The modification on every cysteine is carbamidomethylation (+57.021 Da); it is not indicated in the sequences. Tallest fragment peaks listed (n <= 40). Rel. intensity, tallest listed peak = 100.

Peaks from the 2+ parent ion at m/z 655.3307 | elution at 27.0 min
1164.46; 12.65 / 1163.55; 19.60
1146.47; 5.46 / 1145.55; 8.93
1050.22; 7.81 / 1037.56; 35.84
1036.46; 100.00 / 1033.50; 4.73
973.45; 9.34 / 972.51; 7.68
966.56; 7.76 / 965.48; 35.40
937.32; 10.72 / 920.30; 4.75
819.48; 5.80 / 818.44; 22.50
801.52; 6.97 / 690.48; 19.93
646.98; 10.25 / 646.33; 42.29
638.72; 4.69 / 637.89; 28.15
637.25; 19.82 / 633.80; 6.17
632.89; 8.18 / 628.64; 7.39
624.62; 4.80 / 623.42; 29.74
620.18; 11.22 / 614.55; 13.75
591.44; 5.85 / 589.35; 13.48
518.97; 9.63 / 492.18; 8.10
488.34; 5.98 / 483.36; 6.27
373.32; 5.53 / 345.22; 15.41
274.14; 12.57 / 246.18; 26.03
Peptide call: CIAM[Oxidation]QTTDLLK
ID confidence: almost certain, 99%
PTMs: oxidation on M4; Calculated mass: 1308.6418 Da; Error: +3.9 ppm; Bonds covered: 8 of 10; Protein match: ATP synthase subunit beta, mitochondrial (Tb427.03.1380, Q9GPE9); Species: Trypanosoma brucei
Peaks accounted for:
373.32: y3 +LLK
488.34: y4 +D
589.35: y5 +T
690.48: y6 +T
818.44: y7 +Q
965.48: y8 +M[Oxidation]
483.36: y8++
1036.46: y9 +A
518.97: y9++
274.14: b2 +CI
345.22: b3 +A
492.18: b4 +M[Oxidation]
620.18: b5 +Q
937.32: b8 +TTD
1163.55: b10 +LL
801.52: y7-NH3
920.30: b8-NH3
1033.50: b9-NH3
1145.55: b10-H2O
246.18: a2
646.33: precursor-H2O++
819.48: y7 M+1
966.56: y8 M+1
1037.56: y9 M+1
1164.46: b10 M+1

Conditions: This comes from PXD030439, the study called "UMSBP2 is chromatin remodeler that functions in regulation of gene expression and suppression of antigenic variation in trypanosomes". The specimen is from Trypanosoma brucei. The protease used was trypsin. Spectra from LTQ Orbitrap, fragmentation method CID. Fragment m/z values are accurate only to about 0.5.